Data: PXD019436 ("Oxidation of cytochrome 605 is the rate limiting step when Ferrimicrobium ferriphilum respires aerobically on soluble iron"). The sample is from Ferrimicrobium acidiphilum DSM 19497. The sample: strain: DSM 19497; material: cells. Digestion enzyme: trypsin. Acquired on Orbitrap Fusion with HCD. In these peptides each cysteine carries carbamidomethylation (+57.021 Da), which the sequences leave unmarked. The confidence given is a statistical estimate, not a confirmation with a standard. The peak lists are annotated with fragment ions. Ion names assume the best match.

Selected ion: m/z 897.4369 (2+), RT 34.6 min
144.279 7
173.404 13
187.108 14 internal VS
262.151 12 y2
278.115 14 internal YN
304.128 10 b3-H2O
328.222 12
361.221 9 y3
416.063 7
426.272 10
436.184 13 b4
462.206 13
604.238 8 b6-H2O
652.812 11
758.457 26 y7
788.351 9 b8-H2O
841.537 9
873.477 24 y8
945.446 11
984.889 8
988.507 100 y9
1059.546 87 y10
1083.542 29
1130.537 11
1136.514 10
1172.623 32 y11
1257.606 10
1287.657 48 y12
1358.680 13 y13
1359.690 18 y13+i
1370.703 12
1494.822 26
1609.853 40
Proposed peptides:
1) ASYNADLAN(deam)DLGNLVSR, 99%
Modified residues: deamidation on N9; Monoisotopic mass: 1792.8592 Da; Error: +0.1 ppm; Bond coverage: 9 of 16; Measured neutral mass: 1792.859 Da; Residues the ladder does not order: A1-N4, L11-L14, S16-R17